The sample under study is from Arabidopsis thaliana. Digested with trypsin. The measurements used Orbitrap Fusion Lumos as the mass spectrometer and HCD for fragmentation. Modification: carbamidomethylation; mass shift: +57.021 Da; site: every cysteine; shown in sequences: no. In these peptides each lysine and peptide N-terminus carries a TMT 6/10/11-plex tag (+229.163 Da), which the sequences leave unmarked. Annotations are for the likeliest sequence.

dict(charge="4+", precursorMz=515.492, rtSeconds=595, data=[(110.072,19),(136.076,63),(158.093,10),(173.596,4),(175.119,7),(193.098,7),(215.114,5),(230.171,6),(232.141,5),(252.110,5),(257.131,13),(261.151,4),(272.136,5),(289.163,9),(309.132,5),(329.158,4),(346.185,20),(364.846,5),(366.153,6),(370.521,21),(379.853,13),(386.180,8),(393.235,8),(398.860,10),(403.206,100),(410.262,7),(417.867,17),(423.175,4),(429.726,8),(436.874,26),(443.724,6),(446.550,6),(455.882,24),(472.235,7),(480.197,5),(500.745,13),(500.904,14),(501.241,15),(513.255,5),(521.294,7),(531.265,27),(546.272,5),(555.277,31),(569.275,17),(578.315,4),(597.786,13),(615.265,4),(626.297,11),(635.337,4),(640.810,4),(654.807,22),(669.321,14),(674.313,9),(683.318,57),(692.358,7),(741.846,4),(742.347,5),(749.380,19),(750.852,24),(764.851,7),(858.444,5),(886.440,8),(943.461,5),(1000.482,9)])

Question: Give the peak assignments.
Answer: 175.12 is y1 +R | 232.14 is y2 +G | 289.16 is y3 +G | 346.19 is y4 +G | 173.60 is y4²⁺ | 403.21 is y5 +G | 531.27 is y6 +Q | 393.24 is b1 +Y | 521.29 is b2 +Q | 578.32 is b3 +G | 635.34 is b4 +G | 692.36 is b5 +G | 749.38 is b6 +G | 886.44 is b7 +H | 443.72 is b7²⁺ | 943.46 is b8 +G | 472.24 is b8²⁺ | 1000.48 is b9 +G | 500.75 is b9²⁺ | 569.28 is b10²⁺ +H | 379.85 is b10³⁺ | 597.79 is b11²⁺ +G | 398.86 is b11³⁺ | 626.30 is b12²⁺ +G | 417.87 is b12³⁺ | 654.81 is b13²⁺ +G | 436.87 is b13³⁺ | 683.32 is b14²⁺ +G | 455.88 is b14³⁺ | 764.85 is b15²⁺ +Y | 158.09 is y1-NH3 | 215.11 is y2-NH3 | 272.14 is y3-NH3 | 329.16 is y4-NH3 | 386.18 is y5-NH3 | 674.31 is b14-H2O²⁺ | 858.44 is a7 | 252.11 is GGH internal | 309.13 is GGGH internal | 110.07 is imm(H) | 136.08 is imm(Y) | 230.17 is intact tag

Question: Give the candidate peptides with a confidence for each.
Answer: YQGGGGHGGHGGGGYQGGGGR, 0.99

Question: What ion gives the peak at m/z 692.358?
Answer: The signal at m/z 692.358 is annotated b5: the first 5 residues (YQGGG), charge 1+.

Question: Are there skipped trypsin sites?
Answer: Count: 0.